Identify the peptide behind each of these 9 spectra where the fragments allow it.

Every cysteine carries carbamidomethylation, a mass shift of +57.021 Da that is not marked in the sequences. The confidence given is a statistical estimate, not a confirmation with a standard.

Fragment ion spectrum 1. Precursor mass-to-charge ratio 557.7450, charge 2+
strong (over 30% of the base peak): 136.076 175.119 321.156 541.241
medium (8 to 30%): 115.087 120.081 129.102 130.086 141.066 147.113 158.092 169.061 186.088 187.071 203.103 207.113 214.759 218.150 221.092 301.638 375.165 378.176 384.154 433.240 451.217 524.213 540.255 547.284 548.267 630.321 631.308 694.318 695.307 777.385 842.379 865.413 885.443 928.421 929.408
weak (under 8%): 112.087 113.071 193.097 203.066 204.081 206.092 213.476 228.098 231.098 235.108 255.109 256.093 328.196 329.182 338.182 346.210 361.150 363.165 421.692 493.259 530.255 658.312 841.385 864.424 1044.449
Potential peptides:
- ANSFM[Oxidation]N[Deamidated]SQAK [90%]
Calculated monoisotopic mass: 1113.4761 Da
Marked peaks: 147.11 = y1+; 218.15 = y2+; 346.21 = y3+; 433.24 = y4+; 548.27 = y5+; 695.31 = y6+; 842.38 = y7+; 421.69 = y7++; 929.41 = y8+; 186.09 = b2+; 129.10 = y1-H2O+; 130.09 = y1-NH3+; 328.20 = y3-H2O+; 329.18 = y3-NH3+; 530.26 = y5-H2O+; 631.31 = y6-CH4SO+; 865.41 = y8-CH4SO+; 169.06 = b2-NH3+; 255.11 = b3-H2O+; 256.09 = b3-NH3+; 158.09 = a2+; 120.08 = imm F

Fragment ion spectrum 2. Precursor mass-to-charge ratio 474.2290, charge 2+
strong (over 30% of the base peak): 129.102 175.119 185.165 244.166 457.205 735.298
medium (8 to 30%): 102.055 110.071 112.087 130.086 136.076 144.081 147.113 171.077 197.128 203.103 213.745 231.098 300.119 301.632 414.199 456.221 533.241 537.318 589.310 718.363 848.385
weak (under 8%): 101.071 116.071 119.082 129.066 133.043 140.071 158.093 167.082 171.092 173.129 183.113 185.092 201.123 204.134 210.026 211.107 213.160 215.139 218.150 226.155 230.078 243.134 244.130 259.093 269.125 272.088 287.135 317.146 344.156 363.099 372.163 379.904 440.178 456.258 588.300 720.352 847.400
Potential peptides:
- VISDCEPK [98%]
Calculated monoisotopic mass: 946.4430 Da
Marked peaks: 147.11 = y1+; 244.17 = y2+; 533.24 = y4+; 735.30 = y6+; 848.39 = y7+; 213.16 = b2+; 129.10 = y1-H2O+; 130.09 = y1-NH3+; 226.16 = y2-H2O+; 185.17 = a2+; 363.10 = int(SDC); 102.06 = imm E; 133.04 = imm C(cam)

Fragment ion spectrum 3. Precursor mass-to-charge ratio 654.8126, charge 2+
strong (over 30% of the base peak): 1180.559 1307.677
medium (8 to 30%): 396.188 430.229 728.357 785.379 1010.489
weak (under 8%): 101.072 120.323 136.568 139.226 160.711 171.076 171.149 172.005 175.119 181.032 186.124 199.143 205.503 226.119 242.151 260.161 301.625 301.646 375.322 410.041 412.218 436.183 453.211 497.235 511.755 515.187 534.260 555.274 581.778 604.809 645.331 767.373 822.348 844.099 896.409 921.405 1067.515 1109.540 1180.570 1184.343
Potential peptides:
- GAP[Oxidation]GPQGPGGSP[Oxidation]GP[Oxidation]K [75%]
- another sequence or form [25%]
Marked peaks: 260.16 = y2+; 430.23 = y4+; 728.36 = y8+; 785.38 = y9+; 1010.49 = y11+; 1067.52 = y12+; 534.26 = y12++; 1180.56 = y13+; 396.19 = b5+; 242.15 = y2-H2O+; 412.22 = y4-H2O+; 767.37 = y9-H2O+; 896.41 = y10-NH3+; 497.24 = y11-NH3++; 581.78 = y13-H2O++; 101.07 = a2+; 171.08 = int(P[Oxidation]G); 226.12 = int(PQ); 453.21 = int(P[Oxidation]GPQG)

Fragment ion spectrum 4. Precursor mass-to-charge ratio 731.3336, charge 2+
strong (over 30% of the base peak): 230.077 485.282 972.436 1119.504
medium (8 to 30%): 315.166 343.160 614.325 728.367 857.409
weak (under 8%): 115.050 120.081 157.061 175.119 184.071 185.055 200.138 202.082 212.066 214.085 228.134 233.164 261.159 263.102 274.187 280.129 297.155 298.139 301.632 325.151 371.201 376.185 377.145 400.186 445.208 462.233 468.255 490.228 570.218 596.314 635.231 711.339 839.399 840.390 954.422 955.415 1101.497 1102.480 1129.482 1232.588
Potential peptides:
- NN[Deamidated]IFDENEPNVR [55%]
- N[Deamidated]NIFDENEPNVR [40%]
Localization is not certain.
Organism: Xenopus laevis
Marked peaks (best match): 175.12 = y1+; 274.19 = y2+; 485.28 = y4+; 614.33 = y5+; 728.37 = y6+; 857.41 = y7+; 972.44 = y8+; 1119.50 = y9+; 1232.59 = y10+; 230.08 = b2+; 343.16 = b3+; 490.23 = b4+; 371.20 = y3-NH3+; 468.26 = y4-NH3+; 596.31 = y5-H2O+; 711.34 = y6-NH3+; 839.40 = y7-H2O+; 840.39 = y7-NH3+; 954.42 = y8-H2O+; 955.42 = y8-NH3+; 1101.50 = y9-H2O+; 1102.48 = y9-NH3+; 212.07 = b2-H2O+; 325.15 = b3-H2O+; 202.08 = a2+; 315.17 = a3+; 462.23 = a4+; 233.16 = int(IF-CO); 261.16 = int(IF); 263.10 = int(FD); 376.19 = int(N[Deamidated]IF); 120.08 = imm F

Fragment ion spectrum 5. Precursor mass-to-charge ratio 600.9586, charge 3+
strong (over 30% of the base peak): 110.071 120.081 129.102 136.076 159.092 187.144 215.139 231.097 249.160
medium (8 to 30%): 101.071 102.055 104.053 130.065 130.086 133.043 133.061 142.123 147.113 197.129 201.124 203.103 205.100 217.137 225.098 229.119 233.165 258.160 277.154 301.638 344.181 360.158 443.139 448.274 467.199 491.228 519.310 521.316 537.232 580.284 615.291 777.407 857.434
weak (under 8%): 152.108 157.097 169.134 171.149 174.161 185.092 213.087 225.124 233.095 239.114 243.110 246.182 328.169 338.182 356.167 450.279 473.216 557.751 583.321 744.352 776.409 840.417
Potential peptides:
- LTMLDLCNNHIDN[Deamidated]VK [50%]
- LTMLDLCNN[Deamidated]HIDNVK [30%]
- another sequence or form [20%]
Localization is not certain.
Marked peaks (best match): 147.11 = y1+; 246.18 = y2+; 840.42 = y7+; 557.75 = y9++; 215.14 = b2+; 129.10 = y1-H2O+; 130.09 = y1-NH3+; 344.18 = y3-NH3+; 197.13 = b2-H2O+; 328.17 = b3-H2O+; 187.14 = a2+; 360.16 = int(MLD); 104.05 = imm M; 110.07 = imm H; 133.04 = imm C(cam)

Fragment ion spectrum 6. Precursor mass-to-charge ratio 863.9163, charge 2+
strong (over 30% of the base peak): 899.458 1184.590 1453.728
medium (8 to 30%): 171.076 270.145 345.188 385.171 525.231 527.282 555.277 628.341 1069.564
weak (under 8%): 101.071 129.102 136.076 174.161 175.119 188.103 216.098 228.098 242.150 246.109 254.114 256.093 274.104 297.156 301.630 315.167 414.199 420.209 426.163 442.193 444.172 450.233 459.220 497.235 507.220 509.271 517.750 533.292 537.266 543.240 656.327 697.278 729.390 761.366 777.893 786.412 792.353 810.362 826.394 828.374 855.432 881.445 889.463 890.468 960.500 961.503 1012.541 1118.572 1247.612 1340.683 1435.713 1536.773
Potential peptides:
- VSQYEGTAGDALIEGSK isolated at M+2 [80%]
- another sequence or form [20%]
Marked peaks: 420.21 = y4+; 533.29 = y5+; 889.46 = y9+; 960.50 = y10+; 1118.57 = y12+; 1247.61 = y13+; 315.17 = b3+; 129.10 = y1-H2O+; 297.16 = b3-H2O+; 101.07 = imm Q; 136.08 = imm Y; 890.47 = y9+ 13C; 961.50 = y10+ 13C

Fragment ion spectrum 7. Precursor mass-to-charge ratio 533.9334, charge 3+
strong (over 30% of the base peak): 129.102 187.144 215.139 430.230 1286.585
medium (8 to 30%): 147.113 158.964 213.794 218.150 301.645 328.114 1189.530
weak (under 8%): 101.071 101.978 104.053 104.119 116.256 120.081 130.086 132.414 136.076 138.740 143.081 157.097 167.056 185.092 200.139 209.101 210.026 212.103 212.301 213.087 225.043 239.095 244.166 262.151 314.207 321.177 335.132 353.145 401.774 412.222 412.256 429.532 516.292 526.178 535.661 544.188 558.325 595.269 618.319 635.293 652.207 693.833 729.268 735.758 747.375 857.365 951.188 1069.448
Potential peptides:
- TIVPDDSENAKPDAK [99%]
Calculated monoisotopic mass: 1598.7788 Da | Organism: Xenopus laevis
Marked peaks: 147.11 = y1+; 218.15 = y2+; 430.23 = y4+; 558.33 = y5+; 1189.53 = y11+; 595.27 = y11++; 1286.59 = y12+; 429.53 = y12+++; 215.14 = b2+; 314.21 = b3+; 129.10 = y1-H2O+; 130.09 = y1-NH3+; 200.14 = y2-H2O+; 412.22 = y4-H2O+; 187.14 = a2+; 185.09 = int(PD-CO); 213.09 = int(PD); 328.11 = int(PDD); 544.19 = int(PDDSE)

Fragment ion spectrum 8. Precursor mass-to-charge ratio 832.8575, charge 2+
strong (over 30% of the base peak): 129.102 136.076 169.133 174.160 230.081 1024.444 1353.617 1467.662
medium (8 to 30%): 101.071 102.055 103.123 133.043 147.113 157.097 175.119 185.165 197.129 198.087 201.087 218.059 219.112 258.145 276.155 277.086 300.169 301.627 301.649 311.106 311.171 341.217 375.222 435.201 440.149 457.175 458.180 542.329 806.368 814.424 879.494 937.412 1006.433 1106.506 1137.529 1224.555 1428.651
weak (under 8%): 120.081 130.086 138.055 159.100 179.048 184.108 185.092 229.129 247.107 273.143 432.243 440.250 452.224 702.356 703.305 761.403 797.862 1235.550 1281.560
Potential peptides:
- YM[Oxidation]ESLSMENMGVEK isolated at M+1 [99%]
Calculated monoisotopic mass: 1662.6939 Da
Marked peaks: 147.11 = y1+; 276.16 = y2+; 375.22 = y3+; 432.24 = y4+; 806.37 = y7+; 937.41 = y8+; 1024.44 = y9+; 1137.53 = y10+; 1224.56 = y11+; 311.11 = b2+; 440.15 = b3+; 129.10 = y1-H2O+; 130.09 = y1-NH3+; 258.15 = y2-H2O+; 1006.43 = y9-H2O+; 247.11 = b2-CH4SO+; 102.06 = imm E; 136.08 = imm Y

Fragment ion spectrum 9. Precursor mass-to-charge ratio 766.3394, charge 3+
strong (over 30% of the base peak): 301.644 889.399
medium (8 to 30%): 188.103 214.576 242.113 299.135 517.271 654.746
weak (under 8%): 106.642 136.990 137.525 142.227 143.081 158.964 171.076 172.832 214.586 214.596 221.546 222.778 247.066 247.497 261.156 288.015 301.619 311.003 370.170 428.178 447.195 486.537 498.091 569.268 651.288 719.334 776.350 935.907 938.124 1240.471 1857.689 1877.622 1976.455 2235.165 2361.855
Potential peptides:
- GEP[Oxidation]GAP[Oxidation]GQAGAAGPSGNP[Oxidation]GSDGQAGGK [35%]
- another sequence or form [65%]
Marked peaks: 261.16 = y3+; 517.27 = y6+; 719.33 = y8+; 776.35 = y9+; 889.40 = y10+; 651.29 = y15++; 428.18 = b5+; 242.11 = int(P[Oxidation]GA); 299.14 = int(P[Oxidation]GQ); 370.17 = int(AP[Oxidation]GQ)

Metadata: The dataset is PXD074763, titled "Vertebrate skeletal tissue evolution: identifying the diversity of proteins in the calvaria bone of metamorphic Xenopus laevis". The sample originates from Xenopus laevis. The study characterises the protein composition of calvaria (frontoparietal) bone from metamorphic Xenopus laevis tadpoles, to compare variation between sister proteins produced by gene duplication. Bone matrix proteins were extracted sequentially with guanidine (E1) and then EDTA (E2) and analysed by shotgun proteomics. The digest was prepared with trypsin. Analysis was carried out on Q Exactive HF-X. Fragment m/z values are singly charged equivalents where a charge could be assigned, and as recorded otherwise.